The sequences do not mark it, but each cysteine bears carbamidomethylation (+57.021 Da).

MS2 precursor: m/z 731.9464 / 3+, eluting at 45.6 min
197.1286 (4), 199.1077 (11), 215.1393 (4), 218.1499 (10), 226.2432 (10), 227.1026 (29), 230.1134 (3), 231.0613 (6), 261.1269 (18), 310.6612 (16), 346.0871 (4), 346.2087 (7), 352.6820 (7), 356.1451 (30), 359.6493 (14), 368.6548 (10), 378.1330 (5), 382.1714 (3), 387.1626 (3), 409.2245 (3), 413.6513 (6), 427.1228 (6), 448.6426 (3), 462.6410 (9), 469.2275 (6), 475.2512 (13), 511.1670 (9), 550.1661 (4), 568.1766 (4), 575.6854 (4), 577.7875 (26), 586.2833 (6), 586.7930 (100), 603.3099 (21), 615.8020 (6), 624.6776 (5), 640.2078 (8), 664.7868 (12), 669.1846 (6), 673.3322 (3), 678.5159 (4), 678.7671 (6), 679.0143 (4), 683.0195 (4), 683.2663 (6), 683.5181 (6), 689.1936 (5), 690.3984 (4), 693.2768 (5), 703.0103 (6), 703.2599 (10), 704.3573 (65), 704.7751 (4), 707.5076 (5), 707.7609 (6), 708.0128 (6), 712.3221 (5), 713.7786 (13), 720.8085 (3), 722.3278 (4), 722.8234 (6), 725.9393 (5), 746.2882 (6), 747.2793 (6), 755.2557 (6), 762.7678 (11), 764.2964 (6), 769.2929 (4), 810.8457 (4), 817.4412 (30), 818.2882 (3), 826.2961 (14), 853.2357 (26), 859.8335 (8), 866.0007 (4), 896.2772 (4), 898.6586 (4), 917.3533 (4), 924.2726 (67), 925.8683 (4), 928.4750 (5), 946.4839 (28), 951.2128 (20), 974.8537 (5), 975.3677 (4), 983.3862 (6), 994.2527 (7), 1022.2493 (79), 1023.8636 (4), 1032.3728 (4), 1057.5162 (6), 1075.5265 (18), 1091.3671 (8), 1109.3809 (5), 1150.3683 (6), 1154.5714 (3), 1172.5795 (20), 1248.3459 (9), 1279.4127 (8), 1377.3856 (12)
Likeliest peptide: DRDS(+79.97)DS(+79.97)DAPEELTQEQAK, 99%
Molecular formula: C80H130N24O44P2 | Calculated mass: 2192.8148 Da | Error: +1.2 ppm | Share of listed intensity explained: 69% | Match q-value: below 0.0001
Annotated peaks: 197.1286: internal LT-18 | 199.1077: internal PE-28 | 215.1393: internal LT | 218.1499: y2 | 227.1026: internal PE | 230.1134: internal TQ | 346.2087: y3 | 352.6820: y6(2+) | 356.1451: internal PEE | 387.1626: b3 | 409.2245: y7(2+) | 427.1228: b7-98(2+) | 462.6410: b8-98(2+) | 469.2275: internal PEEL | 475.2512: y4 | 511.1670: b9-98(2+) | 575.6854: b10-98(2+) | 577.7875: y10-18(2+) | 586.2833: y5-17 | 586.7930: y10(2+) | 603.3099: y5 | 624.6776: b10(2+) | 640.2078: b11-98(2+) | 669.1846: b5 | 689.1936: b11(2+) | 704.3573: y6 | 725.9393: p-18(3+) | 747.2793: b13-98(2+) | 817.4412: y7 | 853.2357: b7-98 | 924.2726: b8-98 | 928.4750: y8-18 | 946.4839: y8 | 951.2128: b7 | 975.3677: b17-98(2+) | 994.2527: a8 | 1022.2493: b8 | 1057.5162: y9-18 | 1075.5265: y9 | 1150.3683: b10-98 | 1154.5714: y10-18 | 1172.5795: y10 | 1248.3459: b10 | 1279.4127: b11-98 | 1377.3856: b11

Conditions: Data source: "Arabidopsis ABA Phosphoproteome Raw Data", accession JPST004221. This sample is of Arabidopsis thaliana origin. Experimental condition: strain: Col-0; genotype: wild type; material: root; treatment: abscisic acid (ABA); dose: 50 µM; time: 0 min; extract: phosphopeptide enrichment (HAMMOC). Protease used: trypsin. Acquisition: HCD on Q Exactive.